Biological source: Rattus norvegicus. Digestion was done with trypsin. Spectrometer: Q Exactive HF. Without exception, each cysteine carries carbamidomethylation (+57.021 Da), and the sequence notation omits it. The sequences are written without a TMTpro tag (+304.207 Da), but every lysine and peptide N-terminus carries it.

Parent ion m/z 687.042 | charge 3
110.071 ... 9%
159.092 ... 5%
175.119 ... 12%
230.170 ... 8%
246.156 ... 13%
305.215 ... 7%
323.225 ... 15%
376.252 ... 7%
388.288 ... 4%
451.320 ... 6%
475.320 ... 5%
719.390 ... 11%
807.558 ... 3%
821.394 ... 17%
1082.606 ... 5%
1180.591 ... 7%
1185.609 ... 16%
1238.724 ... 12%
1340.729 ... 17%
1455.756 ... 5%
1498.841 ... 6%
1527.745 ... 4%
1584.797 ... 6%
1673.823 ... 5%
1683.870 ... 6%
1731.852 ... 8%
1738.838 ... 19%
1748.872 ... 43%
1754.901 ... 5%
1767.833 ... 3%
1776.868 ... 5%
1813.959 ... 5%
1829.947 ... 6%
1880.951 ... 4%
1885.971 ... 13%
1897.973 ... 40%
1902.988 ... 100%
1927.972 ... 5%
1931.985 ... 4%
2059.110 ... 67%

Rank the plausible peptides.
AVEDSKPYWEAR (0.99)

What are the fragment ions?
{"175.12": "y1", "246.16": "y2", "821.39": "y6", "1340.73": "y8", "1455.76": "y9", "1584.80": "y10", "1683.87": "y11", "376.25": "b1", "475.32": "b2", "719.39": "b4", "1238.72": "b6", "1498.84": "b8", "1813.96": "b10", "2059.11": "parent", "159.09": "imm. W", "305.22": "tag ion"}

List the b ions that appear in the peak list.
b1, b2, b4, b6, b8 and b10.